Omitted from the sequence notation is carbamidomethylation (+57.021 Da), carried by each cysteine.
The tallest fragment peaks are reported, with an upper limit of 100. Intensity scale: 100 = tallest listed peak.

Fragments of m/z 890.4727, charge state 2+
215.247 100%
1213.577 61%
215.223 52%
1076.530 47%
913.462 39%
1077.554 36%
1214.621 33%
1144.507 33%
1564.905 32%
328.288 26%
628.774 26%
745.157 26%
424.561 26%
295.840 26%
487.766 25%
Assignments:
| m/z | ion |
|---|---|
| 913.46 | y8 |
| 1076.53 | y9 +Y |
| 1213.58 | y10 +H |
Best candidate: ALPATLHYTSPNPELR
Probability correct: 60%
Measured neutral mass: 1778.931 Da

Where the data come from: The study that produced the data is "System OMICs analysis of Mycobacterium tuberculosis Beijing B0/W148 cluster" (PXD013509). The sample was obtained from Mycobacterium tuberculosis. Conditions of this sample: material: cells; medium: Middlebrook 7H9 with OADC; extract: whole-cell lysate, in-gel trypsin digest. The protein sample was treated with trypsin for digestion. The data come from Q Exactive.